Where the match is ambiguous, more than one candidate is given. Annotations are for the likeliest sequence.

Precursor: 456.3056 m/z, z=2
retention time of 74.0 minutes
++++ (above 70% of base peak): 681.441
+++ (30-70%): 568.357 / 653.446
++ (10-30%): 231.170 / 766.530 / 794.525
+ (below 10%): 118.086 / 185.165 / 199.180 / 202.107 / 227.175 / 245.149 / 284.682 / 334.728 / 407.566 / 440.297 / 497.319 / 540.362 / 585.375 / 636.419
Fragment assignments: 118.086 [y1 +V], 231.170 [y2 +L], 440.297 [b4], 497.319 [b5 +G], 568.357 [b6 +A], 284.682 [b6 2+], 681.441 [b7 +L], 794.525 [b8 +L], 540.362 [a6], 653.446 [a7], 766.530 [a8], 199.180 [int LL-CO], 227.175 [int LL]
Proposed peptide: RLAVGALLV
Confidence: strong
Mods: none; Chemical formula: C42H78N12O10; Calculated mass: 910.5964 Da; Source protein: Serotransferrin (TF, P02787); Protein's organism: Homo sapiens; Measured neutral mass: 910.597 Da; Residues the ladder does not order: R1-V4

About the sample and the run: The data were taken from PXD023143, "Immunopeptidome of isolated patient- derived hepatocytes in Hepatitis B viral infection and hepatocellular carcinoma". The sample analysed here came from Homo sapiens. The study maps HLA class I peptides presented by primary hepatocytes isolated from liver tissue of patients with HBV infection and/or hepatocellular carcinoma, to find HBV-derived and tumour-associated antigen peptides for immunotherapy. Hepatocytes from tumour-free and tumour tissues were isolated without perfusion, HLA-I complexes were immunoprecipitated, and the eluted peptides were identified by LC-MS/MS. HLA-I immunoprecipitation from isolated hepatocytes; peptides eluted with 0.15% TFA, 10 kDa filtered, C18/HLB desalted; nanoLC (50 cm C18, 2 h gradient) on Orbitrap Fusion Lumos, positive mode, DDA with HCD fragmentation. Conditions of this sample: extract: HLA-I bound peptides (immunoprecipitation). These peptides were analyzed without prior protease digestion. The mass spectrometer used was Orbitrap Fusion Lumos, with HCD as the fragmentation method.